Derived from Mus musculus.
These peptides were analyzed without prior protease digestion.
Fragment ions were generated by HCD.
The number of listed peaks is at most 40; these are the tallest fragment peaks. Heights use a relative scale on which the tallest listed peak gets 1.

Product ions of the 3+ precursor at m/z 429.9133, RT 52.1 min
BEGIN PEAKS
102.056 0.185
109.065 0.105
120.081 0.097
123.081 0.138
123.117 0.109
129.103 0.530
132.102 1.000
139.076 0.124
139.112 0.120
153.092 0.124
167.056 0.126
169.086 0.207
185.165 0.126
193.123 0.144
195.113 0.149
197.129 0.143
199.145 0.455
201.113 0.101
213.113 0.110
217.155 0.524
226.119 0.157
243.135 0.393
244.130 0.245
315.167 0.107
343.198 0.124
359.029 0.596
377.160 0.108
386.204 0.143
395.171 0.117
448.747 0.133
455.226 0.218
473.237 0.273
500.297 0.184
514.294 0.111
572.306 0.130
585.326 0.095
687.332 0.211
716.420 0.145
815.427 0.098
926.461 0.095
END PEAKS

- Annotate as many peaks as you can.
  y1 = 132.102 | y2-H2O = 243.135 | b5 = 473.237 | b2 = 244.130 | b5-H2O = 455.226 | b7 = 687.332 | imm(E) = 102.056 | b2-H2O = 226.119 | y6 = 716.420 | b4 = 386.204 | b9-H2O²⁺ = 448.747 | b6 = 572.306 | internal VDK = 343.198 | b10²⁺ = 514.294 | b3 = 315.167 | b8 = 815.427

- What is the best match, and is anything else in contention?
  KDAASVDKVLEL
ID confidence: 99%
Alternative assignments: -

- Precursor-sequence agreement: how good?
  Computed m/z 429.9100, giving +7.7 ppm error.

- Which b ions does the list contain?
  b2, b3, b4, b5, b6, b7, b8 and b10.

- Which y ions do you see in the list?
  y1 and y6.